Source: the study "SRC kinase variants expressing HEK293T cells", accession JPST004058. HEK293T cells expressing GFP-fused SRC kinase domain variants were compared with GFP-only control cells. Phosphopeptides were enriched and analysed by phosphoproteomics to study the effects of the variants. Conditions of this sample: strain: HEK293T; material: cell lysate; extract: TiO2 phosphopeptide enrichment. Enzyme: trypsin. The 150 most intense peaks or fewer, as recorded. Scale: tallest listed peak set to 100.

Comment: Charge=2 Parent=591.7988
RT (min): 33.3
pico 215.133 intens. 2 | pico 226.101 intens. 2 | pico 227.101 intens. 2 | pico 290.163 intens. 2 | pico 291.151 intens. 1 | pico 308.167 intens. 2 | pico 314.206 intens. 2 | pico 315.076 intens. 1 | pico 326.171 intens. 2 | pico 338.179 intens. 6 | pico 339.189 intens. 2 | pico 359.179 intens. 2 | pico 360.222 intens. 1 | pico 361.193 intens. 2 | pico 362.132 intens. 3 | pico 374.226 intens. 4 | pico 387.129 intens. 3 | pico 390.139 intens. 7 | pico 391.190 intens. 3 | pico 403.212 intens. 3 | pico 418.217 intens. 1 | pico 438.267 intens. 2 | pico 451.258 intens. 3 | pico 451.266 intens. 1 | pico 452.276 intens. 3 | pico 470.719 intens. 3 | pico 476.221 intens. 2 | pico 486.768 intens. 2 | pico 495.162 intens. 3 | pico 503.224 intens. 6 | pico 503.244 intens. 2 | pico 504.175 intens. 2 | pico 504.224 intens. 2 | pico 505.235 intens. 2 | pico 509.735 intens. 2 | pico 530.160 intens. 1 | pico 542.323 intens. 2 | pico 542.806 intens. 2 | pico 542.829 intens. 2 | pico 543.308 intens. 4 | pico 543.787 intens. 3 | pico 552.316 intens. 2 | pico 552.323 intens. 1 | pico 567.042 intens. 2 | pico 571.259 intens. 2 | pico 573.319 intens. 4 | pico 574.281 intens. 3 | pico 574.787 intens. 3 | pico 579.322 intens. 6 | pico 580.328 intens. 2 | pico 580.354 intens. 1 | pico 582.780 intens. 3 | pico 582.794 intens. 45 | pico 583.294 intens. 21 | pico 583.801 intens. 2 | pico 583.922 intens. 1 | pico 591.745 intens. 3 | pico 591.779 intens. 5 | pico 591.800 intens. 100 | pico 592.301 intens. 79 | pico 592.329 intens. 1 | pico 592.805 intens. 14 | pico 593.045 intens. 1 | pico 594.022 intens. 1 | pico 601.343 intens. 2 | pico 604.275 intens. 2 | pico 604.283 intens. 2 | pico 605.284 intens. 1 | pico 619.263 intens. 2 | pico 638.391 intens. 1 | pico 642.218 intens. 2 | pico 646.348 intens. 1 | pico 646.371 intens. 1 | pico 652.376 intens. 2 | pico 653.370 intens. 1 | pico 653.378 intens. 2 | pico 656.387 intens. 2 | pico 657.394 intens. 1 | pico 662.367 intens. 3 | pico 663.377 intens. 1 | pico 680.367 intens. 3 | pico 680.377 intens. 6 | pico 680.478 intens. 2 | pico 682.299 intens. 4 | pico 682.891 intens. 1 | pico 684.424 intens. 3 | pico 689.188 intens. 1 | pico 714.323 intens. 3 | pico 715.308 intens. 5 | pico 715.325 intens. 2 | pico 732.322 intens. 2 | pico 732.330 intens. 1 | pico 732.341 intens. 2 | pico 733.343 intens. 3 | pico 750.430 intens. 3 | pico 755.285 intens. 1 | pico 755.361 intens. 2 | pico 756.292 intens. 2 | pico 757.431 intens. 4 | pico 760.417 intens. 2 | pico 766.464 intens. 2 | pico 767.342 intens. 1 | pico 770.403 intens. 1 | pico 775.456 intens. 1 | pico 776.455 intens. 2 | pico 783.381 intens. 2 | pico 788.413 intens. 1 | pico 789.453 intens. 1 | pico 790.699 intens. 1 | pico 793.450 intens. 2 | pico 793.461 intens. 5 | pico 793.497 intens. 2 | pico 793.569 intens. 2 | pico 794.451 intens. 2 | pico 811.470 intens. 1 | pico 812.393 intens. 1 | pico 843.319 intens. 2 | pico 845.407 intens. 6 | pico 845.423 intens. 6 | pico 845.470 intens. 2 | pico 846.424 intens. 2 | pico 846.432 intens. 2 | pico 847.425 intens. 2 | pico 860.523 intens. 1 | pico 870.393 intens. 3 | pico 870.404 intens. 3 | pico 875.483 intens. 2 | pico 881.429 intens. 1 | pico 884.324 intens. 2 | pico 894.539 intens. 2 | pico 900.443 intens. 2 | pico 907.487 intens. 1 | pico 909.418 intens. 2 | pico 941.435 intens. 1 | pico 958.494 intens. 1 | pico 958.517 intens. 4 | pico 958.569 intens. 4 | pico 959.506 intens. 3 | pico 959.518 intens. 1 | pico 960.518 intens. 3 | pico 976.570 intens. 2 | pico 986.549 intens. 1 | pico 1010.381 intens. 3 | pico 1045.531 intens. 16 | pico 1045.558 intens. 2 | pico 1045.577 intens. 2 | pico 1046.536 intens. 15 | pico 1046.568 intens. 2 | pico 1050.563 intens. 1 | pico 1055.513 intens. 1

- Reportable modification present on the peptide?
  Affirmative: phosphorylation on Y8.

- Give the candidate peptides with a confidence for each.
  - HSLLQTLY(ph)K, probability 0.99

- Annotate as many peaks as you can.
  - b5^2, 290.163
- internal-SLL, 314.206
- b3, 338.179
- y2, 390.139
- b4, 451.266
- y3, 503.224
- y3 13C, 504.224
- b8-H2O^2, 509.735
- parent-H3PO4^2, 542.806
- b5, 579.322
- b5 13C, 580.328
- parent-H2O^2, 582.794
- parent-H2O^2 13C, 583.294
- parent-H2O^2 13C2, 583.801
- parent^2, 591.800
- parent^2 13C, 592.301
- parent^2 13C2, 592.805
- y4, 604.275
- y4 13C, 605.284
- a6, 652.376
- b6-H2O, 662.367
- b6, 680.377
- y5-H2O, 714.323
- y5-NH3, 715.308
- y5-H2O 13C, 715.325
- y5, 732.341
- b7-H2O, 775.456
- b7, 793.461
- y6, 845.423
- y6 13C, 846.424
- y6 13C, 846.432
- y6 13C2, 847.425
- y7, 958.517
- y7 13C, 959.518
- y8, 1045.531
- y8 13C, 1046.536

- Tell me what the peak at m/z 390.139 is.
  The signal at m/z 390.139 corresponds to y2, namely the last 2 residues (YK), charge 1+.

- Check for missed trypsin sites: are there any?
  Zero.

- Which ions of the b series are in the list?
  b3, b4, b5, b6 and b7.